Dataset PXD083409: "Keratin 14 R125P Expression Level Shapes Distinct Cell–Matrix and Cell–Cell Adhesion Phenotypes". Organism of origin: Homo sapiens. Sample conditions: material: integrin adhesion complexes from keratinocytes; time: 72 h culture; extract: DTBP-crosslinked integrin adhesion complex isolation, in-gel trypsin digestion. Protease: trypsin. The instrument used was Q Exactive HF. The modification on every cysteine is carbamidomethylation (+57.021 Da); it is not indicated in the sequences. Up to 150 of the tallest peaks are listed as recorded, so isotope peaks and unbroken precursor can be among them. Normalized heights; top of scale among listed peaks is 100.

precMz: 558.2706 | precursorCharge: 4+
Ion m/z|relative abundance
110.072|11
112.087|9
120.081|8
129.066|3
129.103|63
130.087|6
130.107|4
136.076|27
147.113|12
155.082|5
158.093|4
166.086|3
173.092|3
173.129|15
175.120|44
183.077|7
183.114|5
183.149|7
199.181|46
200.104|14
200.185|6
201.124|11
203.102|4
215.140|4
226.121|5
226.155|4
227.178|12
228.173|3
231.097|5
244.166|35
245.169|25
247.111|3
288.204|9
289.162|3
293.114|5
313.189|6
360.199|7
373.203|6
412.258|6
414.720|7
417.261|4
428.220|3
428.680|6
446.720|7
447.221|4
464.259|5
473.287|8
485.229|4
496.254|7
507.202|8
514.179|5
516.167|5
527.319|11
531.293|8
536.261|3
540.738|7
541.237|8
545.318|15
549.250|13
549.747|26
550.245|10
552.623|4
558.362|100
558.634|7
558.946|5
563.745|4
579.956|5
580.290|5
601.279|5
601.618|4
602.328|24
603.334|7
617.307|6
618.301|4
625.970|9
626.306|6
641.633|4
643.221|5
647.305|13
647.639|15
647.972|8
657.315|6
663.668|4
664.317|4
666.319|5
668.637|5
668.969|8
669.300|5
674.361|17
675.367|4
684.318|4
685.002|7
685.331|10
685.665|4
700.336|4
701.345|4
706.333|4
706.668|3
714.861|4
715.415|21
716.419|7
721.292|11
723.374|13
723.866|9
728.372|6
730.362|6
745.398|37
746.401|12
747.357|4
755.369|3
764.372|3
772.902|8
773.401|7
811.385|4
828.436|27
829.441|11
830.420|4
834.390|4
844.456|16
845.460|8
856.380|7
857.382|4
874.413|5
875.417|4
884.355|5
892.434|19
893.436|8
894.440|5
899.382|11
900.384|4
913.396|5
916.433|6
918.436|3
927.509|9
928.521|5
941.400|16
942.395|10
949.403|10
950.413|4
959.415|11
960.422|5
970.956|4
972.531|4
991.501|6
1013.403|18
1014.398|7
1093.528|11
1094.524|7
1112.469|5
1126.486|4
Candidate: ILSDM[Oxidation]RSQYEVM[Oxidation]AEQNRK [99%]
Theoretical neutral mass: 2229.0518 Da; Precursor error: +0.7 ppm; Explained intensity: 31%; Bond coverage: 10 of 17; Protein match: Keratin, type I cytoskeletal 19 (KRT19, P08727); Protein positions: 248-265; Measured neutral mass: 2229.053 Da; Order taken from the database: S3-D4, M5-S7, Q8-E10, N16-R17
Assigned peaks:
| m/z | ion |
|---|---|
| 147.113 | y(1) |
| 417.261 | y(3) |
| 545.318 | y(4) |
| 674.361 | y(5) |
| 745.398 | y(6) |
| 373.203 | y(6)^2 |
| 892.434 | y(7) |
| 446.720 | y(7)^2 |
| 991.501 | y(8) |
| 496.254 | y(8)^2 |
| 706.333 | y(11)^2 |
| 601.279 | y(14)^3 |
| 668.637 | y(16)^3 |
| 227.178 | b(2) |
| 129.103 | y(1)-H2O |
| 130.087 | y(1)-NH3 |
| 728.372 | y(6)-NH3 |
| 828.436 | y(7)-CH4SO |
| 414.720 | y(7)-CH4SO^2 |
| 927.509 | y(8)-CH4SO |
| 464.259 | y(8)-CH4SO^2 |
| 199.181 | a(2) |
| 112.087 | immonium R-NH3 |
| 136.076 | immonium Y |
| 130.107 | y(1)-H2O+i |
| 200.185 | a(2)+i |
| 447.221 | y(7)^2+i |
| 601.618 | y(14)^3+i |
| 668.969 | y(16)^3+i |
| 669.300 | y(16)^3+2i |
| 675.367 | y(5)+i |
| 746.401 | y(6)+i |
| 829.441 | y(7)-CH4SO+i |
| 893.436 | y(7)+i |
| 894.440 | y(7)+2i |